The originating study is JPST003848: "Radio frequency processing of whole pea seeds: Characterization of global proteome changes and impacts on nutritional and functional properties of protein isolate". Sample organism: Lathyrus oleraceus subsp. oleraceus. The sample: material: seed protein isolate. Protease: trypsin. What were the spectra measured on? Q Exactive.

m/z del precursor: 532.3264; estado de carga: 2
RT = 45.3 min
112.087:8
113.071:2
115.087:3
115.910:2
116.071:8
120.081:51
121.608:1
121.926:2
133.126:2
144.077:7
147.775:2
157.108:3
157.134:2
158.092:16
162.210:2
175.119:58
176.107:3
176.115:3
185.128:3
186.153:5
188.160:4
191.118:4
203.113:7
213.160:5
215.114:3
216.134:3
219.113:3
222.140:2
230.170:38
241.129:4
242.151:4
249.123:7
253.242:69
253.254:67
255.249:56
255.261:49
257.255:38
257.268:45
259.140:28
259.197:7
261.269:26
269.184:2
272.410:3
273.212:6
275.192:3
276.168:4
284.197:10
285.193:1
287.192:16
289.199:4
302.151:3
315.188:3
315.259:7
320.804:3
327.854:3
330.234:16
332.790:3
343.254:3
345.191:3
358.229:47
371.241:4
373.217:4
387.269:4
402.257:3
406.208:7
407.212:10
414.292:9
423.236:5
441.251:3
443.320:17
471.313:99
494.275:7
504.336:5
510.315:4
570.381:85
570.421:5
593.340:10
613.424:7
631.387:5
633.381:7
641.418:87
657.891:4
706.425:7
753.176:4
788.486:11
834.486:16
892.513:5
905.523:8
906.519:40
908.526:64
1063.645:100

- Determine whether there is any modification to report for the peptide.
  Yes, the peptide bears a TMT 6/10/11-plex tag on the N-terminus.

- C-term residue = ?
  Arginine (R)

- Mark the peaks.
  175.119 = y1, 276.168 = y2, 423.236 = y3, 494.275 = y4, 593.340 = y5, 706.425 = y6, 287.192 = b1, 358.229 = b2, 471.313 = b3, 570.381 = b4, 641.418 = b5, 788.486 = b6, 157.108 = y1-H2O, 158.092 = y1-NH3, 259.140 = y2-NH3, 406.208 = y3-NH3, 259.197 = a1, 330.234 = a2, 443.320 = a3, 613.424 = a5, 1063.645 = parent, 157.134 = internal AI-CO, 185.128 = internal AI, 191.118 = internal AF-CO, 213.160 = internal IV, 219.113 = internal AF, 249.123 = internal FT, 284.197 = internal AIV, 112.087 = immonium R-NH3, 120.081 = immonium F, 230.170 = tag ion

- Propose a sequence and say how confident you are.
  {"(+229.16)-GAIVAFTR": "99%"}

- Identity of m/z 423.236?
  m/z 423.236 is identified as y3, representing the last 3 residues (FTR), charge 1+.

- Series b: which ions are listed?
  b1, b2, b3, b4, b5 and b6.

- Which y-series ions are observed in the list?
  y1, y2, y3, y4, y5 and y6.